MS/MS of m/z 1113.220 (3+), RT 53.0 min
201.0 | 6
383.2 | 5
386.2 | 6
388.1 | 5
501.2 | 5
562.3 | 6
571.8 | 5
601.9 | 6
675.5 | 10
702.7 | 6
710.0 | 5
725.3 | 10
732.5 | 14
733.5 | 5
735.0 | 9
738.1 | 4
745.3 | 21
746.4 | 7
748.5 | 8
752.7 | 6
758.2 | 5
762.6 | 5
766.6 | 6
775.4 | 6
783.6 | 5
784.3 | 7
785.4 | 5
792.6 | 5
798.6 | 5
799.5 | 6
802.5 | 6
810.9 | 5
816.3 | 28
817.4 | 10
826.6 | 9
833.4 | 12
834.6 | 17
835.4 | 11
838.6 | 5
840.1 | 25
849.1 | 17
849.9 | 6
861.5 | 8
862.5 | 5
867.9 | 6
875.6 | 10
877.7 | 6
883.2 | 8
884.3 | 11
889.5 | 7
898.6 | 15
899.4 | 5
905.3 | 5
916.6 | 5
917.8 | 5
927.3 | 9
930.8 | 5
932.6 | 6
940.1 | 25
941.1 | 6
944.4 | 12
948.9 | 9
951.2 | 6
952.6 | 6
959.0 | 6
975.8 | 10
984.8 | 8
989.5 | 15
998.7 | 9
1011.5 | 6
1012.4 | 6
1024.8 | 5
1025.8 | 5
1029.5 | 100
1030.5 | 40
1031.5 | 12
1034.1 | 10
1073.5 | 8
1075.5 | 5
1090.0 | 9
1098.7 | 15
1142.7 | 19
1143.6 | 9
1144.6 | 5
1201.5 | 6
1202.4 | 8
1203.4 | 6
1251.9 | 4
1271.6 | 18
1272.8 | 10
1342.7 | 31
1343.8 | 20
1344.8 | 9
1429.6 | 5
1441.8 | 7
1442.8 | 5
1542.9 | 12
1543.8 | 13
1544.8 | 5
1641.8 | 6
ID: RNDDEDAKEEFFSLVTVAEIPAEGLSGLGTK
Match probability: 0.99
Alternative assignments: none
Calculated monoisotopic mass: 3336.6361 Da | Cleavages seen: 18 of 30
Labelled peaks: 562.3 = y6, 732.5 = y8, 861.5 = y9, 932.6 = y10, 1029.5 = y11, 1142.7 = y12, 1271.6 = y13, 1342.7 = y14, 1441.8 = y15, 1542.9 = y16, 1641.8 = y17, 386.2 = b3, 501.2 = b4, 745.3 = b6, 816.3 = b7, 944.4 = b8, 1073.5 = b9, 1202.4 = b10, 601.9 = b10²⁺, 849.1 = b14²⁺, 898.6 = b15²⁺, 948.9 = b16²⁺, 998.7 = b17²⁺, 1034.1 = b18²⁺, 1098.7 = b19²⁺, 826.6 = b22³⁺, 1011.5 = y11-H2O, 940.1 = b16-H2O²⁺, 989.5 = b17-H2O²⁺, 675.5 = y7 or b11²⁺, 733.5 = y8 iso1, 746.4 = b6 iso1, 817.4 = b7 iso1, 862.5 = y9 iso1, 1030.5 = y11 iso1, 1143.6 = y12 iso1, 1203.4 = b10 iso1, 1272.8 = y13 iso1, 1343.8 = y14 iso1, 1442.8 = y15 iso1, 1543.8 = y16 iso1

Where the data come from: Organism: Arabidopsis thaliana. Sample conditions: treatment: CLE45 peptide; material: roots; dose: 20 nM; time: 3 h treatment; extract: anti-GFP immunoprecipitate, gel lane 15-250 kDa. The proteins were cleaved with trypsin. The measurements were made on Orbitrap Fusion. Low-resolution MS/MS; allow 0.5 m/z on fragment masses.